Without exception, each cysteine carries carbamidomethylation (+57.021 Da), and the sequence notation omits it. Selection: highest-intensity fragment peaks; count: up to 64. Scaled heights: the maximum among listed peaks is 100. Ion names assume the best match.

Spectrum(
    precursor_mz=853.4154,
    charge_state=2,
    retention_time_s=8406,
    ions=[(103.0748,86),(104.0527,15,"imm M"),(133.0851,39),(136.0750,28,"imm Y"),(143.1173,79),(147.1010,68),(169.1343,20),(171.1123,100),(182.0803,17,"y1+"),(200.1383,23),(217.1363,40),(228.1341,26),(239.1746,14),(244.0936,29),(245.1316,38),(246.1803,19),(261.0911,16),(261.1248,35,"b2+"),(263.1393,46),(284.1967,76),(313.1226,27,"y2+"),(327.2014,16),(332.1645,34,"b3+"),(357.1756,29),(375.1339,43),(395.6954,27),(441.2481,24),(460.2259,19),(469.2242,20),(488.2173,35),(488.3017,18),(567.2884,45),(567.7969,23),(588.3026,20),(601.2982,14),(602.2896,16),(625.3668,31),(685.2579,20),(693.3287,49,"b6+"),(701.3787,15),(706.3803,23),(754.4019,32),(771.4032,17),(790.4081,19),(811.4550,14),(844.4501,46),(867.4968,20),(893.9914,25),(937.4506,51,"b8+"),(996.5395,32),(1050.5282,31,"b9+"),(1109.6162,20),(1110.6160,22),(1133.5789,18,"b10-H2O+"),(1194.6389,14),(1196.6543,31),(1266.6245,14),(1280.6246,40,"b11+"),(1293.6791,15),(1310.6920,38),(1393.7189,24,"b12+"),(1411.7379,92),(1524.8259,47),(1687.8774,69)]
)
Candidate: LM[+15.9949]APYTPFLTELMY
Certainty: 99%
Formula: C81H120N14O22S2
Matched intensity: 18%
Bonds covered: 8 of 13
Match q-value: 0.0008
Protein: Isoleucine--tRNA ligase, cytoplasmic (IARS1, P41252)
Residues: 768-781

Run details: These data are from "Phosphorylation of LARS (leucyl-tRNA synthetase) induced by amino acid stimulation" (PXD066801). Source organism: Homo sapiens. The sample: strain: HEK293T; material: cells; genotype: overexpression of FLAG-tagged LARS; extract: anti-FLAG affinity purification, in-gel digest of LARS band. Proteins were digested with trypsin. Instrument used: Orbitrap Eclipse.